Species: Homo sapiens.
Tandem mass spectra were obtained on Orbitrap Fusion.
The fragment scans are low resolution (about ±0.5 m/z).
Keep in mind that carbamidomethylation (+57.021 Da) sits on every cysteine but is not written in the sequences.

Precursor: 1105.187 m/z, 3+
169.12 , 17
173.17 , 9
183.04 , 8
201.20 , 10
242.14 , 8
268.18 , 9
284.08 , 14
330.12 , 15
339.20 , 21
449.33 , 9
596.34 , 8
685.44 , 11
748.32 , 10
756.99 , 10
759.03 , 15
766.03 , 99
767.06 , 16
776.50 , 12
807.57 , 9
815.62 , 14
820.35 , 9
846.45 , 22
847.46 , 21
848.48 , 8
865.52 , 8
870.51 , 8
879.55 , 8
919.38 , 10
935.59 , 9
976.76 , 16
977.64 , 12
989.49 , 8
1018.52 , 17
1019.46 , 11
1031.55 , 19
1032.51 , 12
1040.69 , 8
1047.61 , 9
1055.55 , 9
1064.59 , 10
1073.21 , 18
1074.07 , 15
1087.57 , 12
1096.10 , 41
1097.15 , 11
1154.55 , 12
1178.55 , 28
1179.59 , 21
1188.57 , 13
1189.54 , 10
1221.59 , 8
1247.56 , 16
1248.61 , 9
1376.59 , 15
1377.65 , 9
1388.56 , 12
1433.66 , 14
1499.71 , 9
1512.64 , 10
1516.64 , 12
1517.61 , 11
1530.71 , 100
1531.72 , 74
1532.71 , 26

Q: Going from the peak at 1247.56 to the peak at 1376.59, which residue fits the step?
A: The step is 129.03; glutamate (E) has residue mass 129.04 and matches it.

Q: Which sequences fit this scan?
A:
1) EAEYEESVAK(+8.01)EDQPAVPGETQGDSYFTGK(+8.01)K(+8.01) 0.99

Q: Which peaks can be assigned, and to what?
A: y4 (449.33) | y5 (596.34) | y7 (846.45) | y9 (1018.52) | y11 (1247.56) | y12 (1376.59) | y13 (1433.66) | y14 (1530.71) | y14^2 (766.03) | y15^2 (815.62) | b2 (201.20) | b3 (330.12) | b12 (1388.56) | b13 (1516.64) | b13^2 (759.03) | b14^2 (807.57) | y27-H2O^3 (989.49) | b2-H2O (183.04) | b8-H2O (919.38) | a2 (173.17) | b28^2 or y14-H2O (1512.64) | y9 M+1 (1019.46) | y11 M+1 (1248.61) | y12 M+1 (1377.65) | b13 M+1 (1517.61) | y14 M+1 (1531.72)

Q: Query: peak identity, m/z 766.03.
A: m/z 766.03 corresponds to y14^2, i.e. the last 14 residues (PGETQGDSYFTGKK), charge 2+.

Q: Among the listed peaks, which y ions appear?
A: y4, y5, y7, y9, y11, y12, y13, y14 and y15.

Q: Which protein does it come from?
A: WD repeat-containing protein 3 (WDR3, Q9UNX4), residues 720 to 749.